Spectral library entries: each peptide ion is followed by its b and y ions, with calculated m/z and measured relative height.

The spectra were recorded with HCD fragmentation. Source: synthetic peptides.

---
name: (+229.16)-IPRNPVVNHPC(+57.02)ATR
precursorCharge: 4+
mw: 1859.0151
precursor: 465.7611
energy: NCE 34
moz: [175.119, 276.167, 298.708, 302.647, 343.254, 347.204, 355.729, 371.177, 384.198, 404.256, 419.586, 453.790, 477.732, 503.324, 507.234, 560.345, 562.642, 575.793, 604.287, 628.875, 710.451, 855.389, 954.457, 1005.641, 1119.684]
RelativeIntensity: [13, 2, 7, 100, 12, 19, 8, 3, 1, 3, 5, 11, 2, 20, 43, 100, 1, 3, 59, 23, 1, 1, 1, 2, 9]
ann: ["y1", "y2", "b3^2", "y5^2", "b1", "y3", "b4^2", "y6^2", "y10^3", "b5^2", "b9^3", "b6^2", "y8^2", "b7^2", "y4", "b8^2", "b13^3", "y10^2", "y5", "b9^2", "b4", "y7", "y8", "b7", "b8"]

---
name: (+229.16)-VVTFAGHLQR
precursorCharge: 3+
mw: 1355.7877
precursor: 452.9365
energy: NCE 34
moz: [175.119, 277.164, 303.178, 305.675, 329.239, 341.193, 416.262, 428.307, 471.274, 527.816, 529.355, 553.320, 610.342, 676.423, 681.379, 747.460, 804.482, 828.448, 929.495]
RelativeIntensity: [54, 51, 23, 21, 29, 24, 83, 51, 10, 7, 100, 29, 80, 56, 51, 26, 43, 13, 7]
ann: ["y1", "y4^2", "y2", "y5^2", "b1", "y6^2", "y3", "b2", "b7^2", "b8^2", "b3", "y4", "y5", "b4", "y6", "b5", "b6", "y7", "y8"]

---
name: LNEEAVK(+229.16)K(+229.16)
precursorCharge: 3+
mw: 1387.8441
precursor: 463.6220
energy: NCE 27
moz: [228.134, 357.177, 367.270, 376.276, 416.805, 452.323, 516.845, 581.366, 638.387]
RelativeIntensity: [21, 9, 38, 15, 35, 67, 50, 100, 37]
ann: ["b2", "b3", "y2^2", "y1", "y3^2", "y4^2", "y5^2", "y6^2", "y7^2"]

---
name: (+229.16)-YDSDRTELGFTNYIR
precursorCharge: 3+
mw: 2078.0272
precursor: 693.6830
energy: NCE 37
moz: [175.119, 288.203, 393.234, 407.216, 433.714, 451.266, 508.260, 548.759, 565.309, 595.292, 605.301, 633.812, 666.357, 685.365, 707.346, 710.319, 757.870, 786.394, 813.425, 814.891, 843.908, 870.447, 896.423, 952.965, 983.531, 1112.573, 1213.621]
RelativeIntensity: [100, 12, 12, 4, 14, 7, 61, 17, 8, 13, 13, 24, 24, 79, 23, 40, 26, 80, 13, 88, 12, 66, 34, 20, 39, 14, 24]
ann: ["y1", "y2", "b1", "y6^2", "b5^2", "y3", "b2", "b7^2", "y4", "b3", "b8^2", "b9^2", "y5", "y11^2", "b10^2", "b4", "b11^2", "y13^2", "y6", "b12^2", "y14^2", "y7", "b13^2", "b14^2", "y8", "y9", "y10"]

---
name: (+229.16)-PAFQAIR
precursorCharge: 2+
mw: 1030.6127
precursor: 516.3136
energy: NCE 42
moz: [175.119, 288.203, 359.240, 398.260, 487.299, 545.328, 634.367, 673.387, 705.404, 744.424]
RelativeIntensity: [100, 6, 13, 56, 6, 50, 12, 77, 12, 49]
ann: ["y1", "y2", "y3", "b2", "y4", "b3", "y5", "b4", "y6", "b5"]

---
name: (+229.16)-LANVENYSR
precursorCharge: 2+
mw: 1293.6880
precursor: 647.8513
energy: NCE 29
moz: [175.119, 262.151, 343.254, 414.291, 425.214, 528.334, 539.257, 627.403, 668.300, 756.445, 767.368, 870.488, 881.411, 952.448, 1033.552, 1120.584]
RelativeIntensity: [60, 4, 79, 41, 5, 32, 78, 44, 20, 92, 12, 59, 36, 100, 29, 32]
ann: ["y1", "y2", "b1", "b2", "y3", "b3", "y4", "b4", "y5", "b5", "y6", "b6", "y7", "y8", "b7", "b8"]